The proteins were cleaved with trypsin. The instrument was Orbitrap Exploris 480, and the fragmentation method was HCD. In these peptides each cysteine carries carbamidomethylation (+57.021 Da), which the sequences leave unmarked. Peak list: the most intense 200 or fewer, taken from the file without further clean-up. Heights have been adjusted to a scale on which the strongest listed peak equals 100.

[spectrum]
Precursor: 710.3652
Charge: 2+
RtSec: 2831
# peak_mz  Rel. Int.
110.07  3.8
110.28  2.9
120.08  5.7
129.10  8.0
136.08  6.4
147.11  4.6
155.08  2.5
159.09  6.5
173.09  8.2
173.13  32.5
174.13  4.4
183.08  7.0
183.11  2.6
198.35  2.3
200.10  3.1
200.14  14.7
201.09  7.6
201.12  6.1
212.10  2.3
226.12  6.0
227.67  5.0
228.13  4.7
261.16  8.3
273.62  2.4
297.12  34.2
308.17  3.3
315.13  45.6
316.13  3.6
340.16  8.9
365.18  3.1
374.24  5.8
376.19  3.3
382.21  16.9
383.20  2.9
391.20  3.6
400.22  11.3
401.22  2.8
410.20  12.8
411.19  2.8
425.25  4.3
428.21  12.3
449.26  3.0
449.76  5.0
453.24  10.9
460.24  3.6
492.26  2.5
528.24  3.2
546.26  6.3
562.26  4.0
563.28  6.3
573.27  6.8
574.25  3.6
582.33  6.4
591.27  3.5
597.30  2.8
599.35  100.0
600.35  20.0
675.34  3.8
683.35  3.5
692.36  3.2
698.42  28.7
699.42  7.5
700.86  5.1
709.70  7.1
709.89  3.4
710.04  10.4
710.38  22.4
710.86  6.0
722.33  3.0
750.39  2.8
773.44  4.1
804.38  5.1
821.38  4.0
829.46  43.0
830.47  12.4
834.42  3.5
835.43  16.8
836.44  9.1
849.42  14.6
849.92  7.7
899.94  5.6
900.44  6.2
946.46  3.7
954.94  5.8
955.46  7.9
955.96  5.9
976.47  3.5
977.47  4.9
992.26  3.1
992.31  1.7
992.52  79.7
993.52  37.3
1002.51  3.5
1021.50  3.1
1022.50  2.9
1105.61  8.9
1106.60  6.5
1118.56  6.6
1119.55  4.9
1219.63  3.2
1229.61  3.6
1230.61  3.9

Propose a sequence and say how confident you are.
EANIYMVPQNIK - 99%

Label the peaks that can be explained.
129.10 y1-H2O
136.08 immonium Y
147.11 y1
173.09 a2
183.08 b2-H2O
200.14 internal-NI-CO
201.09 b2
226.12 internal-PQ
228.13 internal-NI
297.12 b3-H2O
315.13 b3
316.13 b3 isotope
340.16 internal-PQN
374.24 y3
391.20 internal-NIY
400.22 a4
401.22 a4 isotope
410.20 b4-H2O
428.21 b4
453.24 internal-PQNI
563.28 a5
573.27 b5-H2O
574.25 b5-NH3
591.27 b5
599.35 y5
600.35 y5 isotope
698.42 y6
699.42 y6 isotope
821.38 b7
829.46 y7
830.47 y7 isotope
992.52 y8
993.52 y8 isotope
1105.61 y9

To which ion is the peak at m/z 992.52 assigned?
Assignment for m/z 992.52: y8, i.e. the last 8 residues (YMVPQNIK), charge 1+.

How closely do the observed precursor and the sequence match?
Since the calculated m/z is 710.3687, the error works out to -4.9 ppm.

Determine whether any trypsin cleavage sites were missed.
None were missed.